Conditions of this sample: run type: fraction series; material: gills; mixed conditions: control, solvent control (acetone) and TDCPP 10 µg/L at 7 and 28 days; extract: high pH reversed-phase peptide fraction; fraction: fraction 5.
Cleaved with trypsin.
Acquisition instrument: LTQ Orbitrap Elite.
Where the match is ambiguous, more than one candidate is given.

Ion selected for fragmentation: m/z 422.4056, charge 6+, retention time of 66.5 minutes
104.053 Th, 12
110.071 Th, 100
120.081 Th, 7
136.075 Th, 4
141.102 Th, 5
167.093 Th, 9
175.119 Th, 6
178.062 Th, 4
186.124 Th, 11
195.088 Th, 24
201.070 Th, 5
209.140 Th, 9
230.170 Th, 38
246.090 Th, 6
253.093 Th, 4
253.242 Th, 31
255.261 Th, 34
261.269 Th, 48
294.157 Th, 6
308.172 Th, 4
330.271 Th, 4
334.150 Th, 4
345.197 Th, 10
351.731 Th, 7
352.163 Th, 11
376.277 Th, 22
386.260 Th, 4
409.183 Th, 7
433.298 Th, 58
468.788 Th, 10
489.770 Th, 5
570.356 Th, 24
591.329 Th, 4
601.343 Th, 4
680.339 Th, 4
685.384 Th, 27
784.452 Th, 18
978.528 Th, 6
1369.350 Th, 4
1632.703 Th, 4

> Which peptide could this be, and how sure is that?
(tmt)-DK(tmt)PHMNVGTIGHVDHGK(tmt)
Conf.: almost certain

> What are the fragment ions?
imm M: 104.053
imm H: 110.071
GH-CO internal: 167.093
GH internal: 195.088
whole tag: 230.170
MN internal: 246.090
DH internal: 253.093
GHV internal: 294.157
IGH internal: 308.172
b1: 345.197
b2^2+: 351.731
HVD internal: 352.163
y1: 376.277
GHVD internal: 409.183
y2: 433.298
b4^2+: 468.788
y7^2+: 489.770
y3: 570.356
b6^2+: 591.329
y4: 685.384
y5: 784.452
y7: 978.528

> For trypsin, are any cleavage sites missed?
There are none.

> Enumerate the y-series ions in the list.
y1, y2, y3, y4, y5 and y7.